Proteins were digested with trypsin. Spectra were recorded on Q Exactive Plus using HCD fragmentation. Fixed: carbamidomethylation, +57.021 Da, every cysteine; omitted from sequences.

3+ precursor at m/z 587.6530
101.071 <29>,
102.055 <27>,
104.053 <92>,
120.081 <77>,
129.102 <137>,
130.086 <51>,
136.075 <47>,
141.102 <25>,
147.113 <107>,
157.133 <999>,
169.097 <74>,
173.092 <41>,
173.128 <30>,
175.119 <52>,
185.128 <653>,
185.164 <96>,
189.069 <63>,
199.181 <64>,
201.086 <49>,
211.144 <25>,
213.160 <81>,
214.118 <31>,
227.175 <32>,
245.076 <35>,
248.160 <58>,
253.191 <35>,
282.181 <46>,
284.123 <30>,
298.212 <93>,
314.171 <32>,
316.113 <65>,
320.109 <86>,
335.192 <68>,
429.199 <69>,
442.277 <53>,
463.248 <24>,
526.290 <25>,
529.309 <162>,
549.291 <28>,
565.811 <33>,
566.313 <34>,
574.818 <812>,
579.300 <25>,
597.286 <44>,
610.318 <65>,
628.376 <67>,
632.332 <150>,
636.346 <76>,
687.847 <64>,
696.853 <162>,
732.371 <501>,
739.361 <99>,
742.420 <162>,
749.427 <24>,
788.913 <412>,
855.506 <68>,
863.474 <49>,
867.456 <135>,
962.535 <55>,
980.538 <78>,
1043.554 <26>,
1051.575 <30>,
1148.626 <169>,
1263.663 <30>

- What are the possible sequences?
  ALLAEDPALKEFQSTK
Conf.: confident
Not ruled out: nothing close

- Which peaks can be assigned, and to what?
  y1 147.113
y2 248.160
y3 335.192
y4 463.248
y5 610.318
y6 739.361
y7 867.456
y8 980.538
y9 1051.575
y9++ 526.290
y10 1148.626
y10++ 574.818
y11 1263.663
y11++ 632.332
y12++ 696.853
y13++ 732.371
y14++ 788.913
b2 185.128
b3 298.212
y1-H2O 129.102
y1-NH3 130.086
y8-H2O 962.535
y10-H2O++ 565.811
y12-H2O++ 687.847
a2 157.133
internal PA-CO 141.102
internal PA 169.097
internal AE-CO 173.092
internal LL-CO 199.181
internal AE 201.086
internal LL 227.175
internal ED 245.076
internal PAL 282.181
internal DPA 284.123
internal LAE 314.171
internal AED 316.113
internal LAED 429.199
imm(Q) 101.071
imm(E) 102.055
imm(F) 120.081
y10-H2O++ isotope 566.313

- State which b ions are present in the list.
  b2 and b3.